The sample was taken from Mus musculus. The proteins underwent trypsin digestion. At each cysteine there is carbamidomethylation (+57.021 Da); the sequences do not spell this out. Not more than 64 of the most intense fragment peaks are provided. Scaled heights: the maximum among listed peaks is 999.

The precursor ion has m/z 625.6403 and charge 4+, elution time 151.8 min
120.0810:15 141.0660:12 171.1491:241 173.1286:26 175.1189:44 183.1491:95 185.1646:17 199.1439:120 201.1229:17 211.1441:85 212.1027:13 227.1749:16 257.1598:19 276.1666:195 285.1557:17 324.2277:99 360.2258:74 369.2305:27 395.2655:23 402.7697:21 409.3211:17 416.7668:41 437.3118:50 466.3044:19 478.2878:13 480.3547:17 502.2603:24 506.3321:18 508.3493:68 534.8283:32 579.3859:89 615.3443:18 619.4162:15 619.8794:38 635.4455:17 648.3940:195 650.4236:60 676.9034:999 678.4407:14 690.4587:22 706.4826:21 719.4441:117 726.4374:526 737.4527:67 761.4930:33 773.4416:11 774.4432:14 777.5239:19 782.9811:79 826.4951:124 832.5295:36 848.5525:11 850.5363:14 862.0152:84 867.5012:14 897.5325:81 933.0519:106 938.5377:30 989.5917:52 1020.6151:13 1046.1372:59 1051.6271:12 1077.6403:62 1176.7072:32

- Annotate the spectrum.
  175.1189 [y1 +R] | 276.1666 [y2 +T] | 502.2603 [y4 +PE] | 615.3443 [y5 +L] | 478.2878 [y8 2+ +ALR] | 534.8283 [y9 2+ +I] | 619.8794 [y11 2+ +GL] | 648.3940 [y12 2+ +G] | 676.9034 [y13 2+ +G] | 726.4374 [y14 2+ +V] | 782.9811 [y15 2+ +L] | 826.4951 [y16 2+ +S] | 862.0152 [y17 2+ +A] | 897.5325 [y18 2+ +A] | 933.0519 [y19 2+ +A] | 989.5917 [y20 2+ +L] | 1046.1372 [y21 2+ +L] | 199.1439 [b2 +VV] | 635.4455 [b6] | 706.4826 [b7 +A] | 777.5239 [b8 +A] | 848.5525 [b9 +A] | 867.5012 [y7-NH3] | 938.5377 [y8-NH3] | 1051.6271 [y9-NH3] | 171.1491 [a2] | 173.1286 [int SL-CO] | 183.1491 [int PI-CO] | 201.1229 [int SL] | 211.1441 [int PI] | 227.1749 [int IL] | 285.1557 [int GGGL] | 324.2277 [int PIL] | 437.3118 [int PILL] | 508.3493 [int PILLA] | 579.3859 [int PILLAA]

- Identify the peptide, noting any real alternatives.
  VVPILLAAASLVGGGLIALRLPETR
Confidence: very strong, 99%
Alternative assignments: none in contention

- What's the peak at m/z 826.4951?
  For m/z 826.4951, the assignment is y16 2+: the last 16 residues (SLVGGGLIALRLPETR), charge 2+.

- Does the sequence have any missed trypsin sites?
  1 altogether: after R20.

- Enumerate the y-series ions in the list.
  y1, y2, y4, y5, y8, y9, y11, y12, y13, y14, y15, y16, y17, y18, y19, y20 and y21.

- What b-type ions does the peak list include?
  b2, b6, b7, b8 and b9.